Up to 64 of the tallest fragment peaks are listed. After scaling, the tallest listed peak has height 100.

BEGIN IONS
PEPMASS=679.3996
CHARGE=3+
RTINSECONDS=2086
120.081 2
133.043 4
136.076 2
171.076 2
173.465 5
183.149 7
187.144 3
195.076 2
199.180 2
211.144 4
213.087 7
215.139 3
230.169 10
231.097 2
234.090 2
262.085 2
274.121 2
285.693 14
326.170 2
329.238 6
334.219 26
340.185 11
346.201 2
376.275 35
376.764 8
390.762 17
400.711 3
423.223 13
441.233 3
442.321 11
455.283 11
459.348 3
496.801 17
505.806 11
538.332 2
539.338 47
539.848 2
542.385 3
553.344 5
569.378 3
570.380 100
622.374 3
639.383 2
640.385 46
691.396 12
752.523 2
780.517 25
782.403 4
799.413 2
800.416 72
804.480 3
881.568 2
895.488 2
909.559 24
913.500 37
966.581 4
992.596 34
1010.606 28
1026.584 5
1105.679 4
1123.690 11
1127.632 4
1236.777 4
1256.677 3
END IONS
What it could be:
#1 [+229.1629]-VIQPLETLLC[+57.0215]TYK[+229.1629], 99%
Mods: a TMT 6/10/11-plex tag on the N-terminus, carbamidomethylation on C10 and a TMT 6/10/11-plex tag on K13
Precursor mass error: -1.2 ppm
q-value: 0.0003
Source protein: H/ACA ribonucleoprotein complex subunit CBF5 (CBF5, G0SGK0)
Protein positions: 268-280
Organism: Chaetomium thermophilum
Neutral mass: 2035.177 Da
Explained peaks: 133.043 [immonium C(cam)], 136.076 [immonium Y], 183.149 [PL-CO internal], 187.144 [TL-CO internal], 211.144 [PL internal], 213.087 [ET-H2O internal], 215.139 [TL internal], 230.169 [cleaved tag], 231.097 [ET internal], 234.090 [C[+57.0215]T-CO internal], 262.085 [C[+57.0215]T internal], 274.121 [LC[+57.0215] internal], 329.238 [b1], 340.185 [PLE internal], 376.275 [y1], 400.711 [y4^2], 441.233 [PLET internal], 442.321 [b2], 539.338 [y2], 542.385 [a3], 570.380 [b3], 622.374 [y3-H2O], 640.385 [y3], 752.523 [a5], 780.517 [b5], 782.403 [y4-H2O], 800.416 [y4], 881.568 [a6], 895.488 [y5-H2O], 909.559 [b6], 913.500 [y5], 992.596 [b7-H2O], 1010.606 [b7], 1026.584 [y6], 1105.679 [b8-H2O], 1123.690 [b8], 1127.632 [y7], 1236.777 [b9], 1256.677 [y8]

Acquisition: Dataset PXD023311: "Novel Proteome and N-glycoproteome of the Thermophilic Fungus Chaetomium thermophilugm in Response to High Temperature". Sample: Thermochaetoides thermophila. Digestion of the proteins employed trypsin. Peptides were fragmented with HCD and the spectra were recorded on Q Exactive Plus.